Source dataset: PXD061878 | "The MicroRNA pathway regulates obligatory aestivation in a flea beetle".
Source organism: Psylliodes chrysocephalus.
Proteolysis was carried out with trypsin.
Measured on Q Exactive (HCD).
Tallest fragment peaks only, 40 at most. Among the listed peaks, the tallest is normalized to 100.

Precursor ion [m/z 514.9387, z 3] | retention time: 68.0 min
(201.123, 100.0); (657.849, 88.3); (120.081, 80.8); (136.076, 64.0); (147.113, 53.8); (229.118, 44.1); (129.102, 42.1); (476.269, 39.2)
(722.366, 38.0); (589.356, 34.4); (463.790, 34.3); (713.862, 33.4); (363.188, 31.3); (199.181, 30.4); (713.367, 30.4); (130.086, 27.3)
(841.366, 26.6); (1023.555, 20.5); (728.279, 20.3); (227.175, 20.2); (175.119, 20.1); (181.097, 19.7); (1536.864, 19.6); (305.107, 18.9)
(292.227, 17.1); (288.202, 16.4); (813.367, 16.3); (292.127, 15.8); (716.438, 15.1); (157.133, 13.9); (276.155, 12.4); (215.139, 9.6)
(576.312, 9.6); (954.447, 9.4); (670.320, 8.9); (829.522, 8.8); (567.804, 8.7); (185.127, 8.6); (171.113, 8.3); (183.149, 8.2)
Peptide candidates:
  VEYQDALLLLSEK and a sodium ion in place of a proton (+21.982 Da), position not fixed by the fragments (confidence 90%)
From protein: Heat shock protein 60 (PSYICH_LOCUS5793, A0A9P0CME0) | Protein's organism: Psylliodes chrysocephalus | Precursor neutral mass: 1541.794 Da
Labelled peaks:
147.113	y1
276.155	y2
363.188	y3
476.269	y4
589.356	y5
1023.555	y9
576.312	y10^2
657.849	y11^2
722.366	y12^2
229.118	b2
728.279	b6
841.366	b7
954.447	b8
129.102	y1-H2O
130.086	y1-NH3
567.804	y10-NH3^2
713.367	y12-H2O^2
713.862	y12-NH3^2
201.123	a2
813.367	a7
157.133	internal-AL-CO
185.127	internal-AL
199.181	internal-LL-CO
227.175	internal-LL
292.127	internal-YQ
136.076	imm(Y)